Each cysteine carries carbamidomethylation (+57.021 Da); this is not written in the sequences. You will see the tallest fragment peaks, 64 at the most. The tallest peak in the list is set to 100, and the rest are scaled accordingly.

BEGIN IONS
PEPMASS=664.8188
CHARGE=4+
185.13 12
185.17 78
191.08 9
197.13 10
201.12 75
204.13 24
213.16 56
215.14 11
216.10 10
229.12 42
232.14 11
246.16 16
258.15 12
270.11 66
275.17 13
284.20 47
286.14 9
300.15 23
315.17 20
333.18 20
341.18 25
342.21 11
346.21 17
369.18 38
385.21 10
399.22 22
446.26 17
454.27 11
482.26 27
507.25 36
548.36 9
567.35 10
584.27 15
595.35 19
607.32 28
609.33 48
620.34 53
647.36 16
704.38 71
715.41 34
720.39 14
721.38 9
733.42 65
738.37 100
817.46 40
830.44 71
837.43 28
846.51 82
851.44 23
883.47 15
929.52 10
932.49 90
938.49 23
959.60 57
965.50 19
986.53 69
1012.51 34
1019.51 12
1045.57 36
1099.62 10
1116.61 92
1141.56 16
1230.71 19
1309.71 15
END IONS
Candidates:
1. SLGFDENAFGHISTGGGASLEYLEGK, probability 90%
Formula: C117H174N30O41
Bonds covered: 9 of 25
Source protein: Phosphoglycerate kinase (pgk, A0ABY3ZB14)
Residues: 368-393
Order taken from the database: S1-L2, F4-A18, G25-K26
Peaks accounted for: 201.12 b(2), 204.13 y(2), 258.15 b(3), 315.17 y(3)-H2O, 333.18 y(3), 446.26 y(4), 609.33 y(5), 738.37 y(6), 851.44 y(7), 938.49 y(8)

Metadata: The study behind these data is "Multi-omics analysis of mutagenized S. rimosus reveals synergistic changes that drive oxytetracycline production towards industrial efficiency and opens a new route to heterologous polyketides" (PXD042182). Sample organism: Streptomyces rimosus subsp. rimosus. The enzyme used for digestion was trypsin. Instrument = Q Exactive HF. These are deconvoluted peaks, so an ion of higher charge, the precursor included, can appear at its 1+ m/z.